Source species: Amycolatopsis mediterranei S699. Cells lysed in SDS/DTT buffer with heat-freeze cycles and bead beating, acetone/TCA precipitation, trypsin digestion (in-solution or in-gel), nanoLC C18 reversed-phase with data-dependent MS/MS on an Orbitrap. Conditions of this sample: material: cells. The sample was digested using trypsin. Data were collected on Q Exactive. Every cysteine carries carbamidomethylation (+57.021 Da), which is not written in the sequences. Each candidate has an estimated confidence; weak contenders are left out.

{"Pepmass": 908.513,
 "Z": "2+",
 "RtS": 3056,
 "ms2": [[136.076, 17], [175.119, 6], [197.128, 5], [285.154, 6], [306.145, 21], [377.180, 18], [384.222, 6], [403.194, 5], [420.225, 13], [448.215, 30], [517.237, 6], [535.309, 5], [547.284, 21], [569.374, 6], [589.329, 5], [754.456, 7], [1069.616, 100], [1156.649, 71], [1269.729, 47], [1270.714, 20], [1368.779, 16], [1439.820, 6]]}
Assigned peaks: 175.119 -> y1, 569.374 -> y5, 754.456 -> y7, 1069.616 -> y10, 535.309 -> y10(2+), 1156.649 -> y11, 1269.729 -> y12, 1368.779 -> y13, 1439.820 -> y14, 306.145 -> b3, 377.180 -> b4, 448.215 -> b5, 547.284 -> b6, 420.225 -> a5, 197.128 -> internal-PV, 403.194 -> internal-SPFA, 136.076 -> imm(Y)
Possible identities:
1. AAYAAVLSPFAGQPVVVR: very high, 99%
Mods: none | Formula: C85H134N22O22 | Backbone bonds with an ion: 9 of 17 | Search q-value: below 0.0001 | Residues the ladder does not order: A1-Y3, P9-A11, G12-Q13, P14-V17